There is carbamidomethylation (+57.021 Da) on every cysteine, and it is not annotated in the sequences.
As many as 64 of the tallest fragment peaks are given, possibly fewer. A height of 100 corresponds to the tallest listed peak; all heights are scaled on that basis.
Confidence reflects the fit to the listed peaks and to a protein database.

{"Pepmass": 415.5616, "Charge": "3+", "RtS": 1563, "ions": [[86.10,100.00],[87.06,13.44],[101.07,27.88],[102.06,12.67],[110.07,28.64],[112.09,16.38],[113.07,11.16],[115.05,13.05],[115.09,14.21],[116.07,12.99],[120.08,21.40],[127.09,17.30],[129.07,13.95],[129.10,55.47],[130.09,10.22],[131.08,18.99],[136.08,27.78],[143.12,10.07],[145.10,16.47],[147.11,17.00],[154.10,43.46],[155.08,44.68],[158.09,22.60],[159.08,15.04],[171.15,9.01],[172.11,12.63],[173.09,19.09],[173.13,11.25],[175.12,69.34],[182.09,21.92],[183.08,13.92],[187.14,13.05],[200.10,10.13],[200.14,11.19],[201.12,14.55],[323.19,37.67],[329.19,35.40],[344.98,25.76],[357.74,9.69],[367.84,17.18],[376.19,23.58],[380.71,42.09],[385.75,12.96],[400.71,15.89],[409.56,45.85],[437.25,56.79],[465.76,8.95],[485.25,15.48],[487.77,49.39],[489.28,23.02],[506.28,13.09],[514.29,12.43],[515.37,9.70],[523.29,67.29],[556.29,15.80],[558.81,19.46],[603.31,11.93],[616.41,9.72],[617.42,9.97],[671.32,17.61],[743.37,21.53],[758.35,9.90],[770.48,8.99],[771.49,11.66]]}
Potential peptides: {"QAATLDRLSGGR": "99%"}
Elemental formula: C50H89N19O18
Share of listed intensity explained: 57%
Precursor neutral mass: 1243.663 Da
Order taken from the database: S9-G11
Fragment matches:
  175.12 y1 +R
  376.19 y4 +SGG
  489.28 y5 +L
  323.19 y6++ +R
  380.71 y7++ +D
  437.25 y8++ +L
  487.77 y9++ +T
  523.29 y10++ +A
  558.81 y11++ +A
  200.10 b2 +QA
  158.09 y1-NH3
  743.37 y7-NH3
  514.29 y10-H2O++
  182.09 b2-H2O
  183.08 b2-NH3
  101.07 a1
  172.11 a2
  409.56 parent-H2O+++
  87.06 internal-GG-CO
  115.05 internal-GG
  145.10 internal-AT-CO
  155.08 internal-AT-H2O
  173.09 internal-AT
  173.13 internal-LS-CO
  201.12 internal-LS
  86.10 imm. L/I
  112.09 imm. R-NH3

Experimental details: Proteolytic enzyme: trypsin. Instrument = Q Exactive; fragmentation = HCD.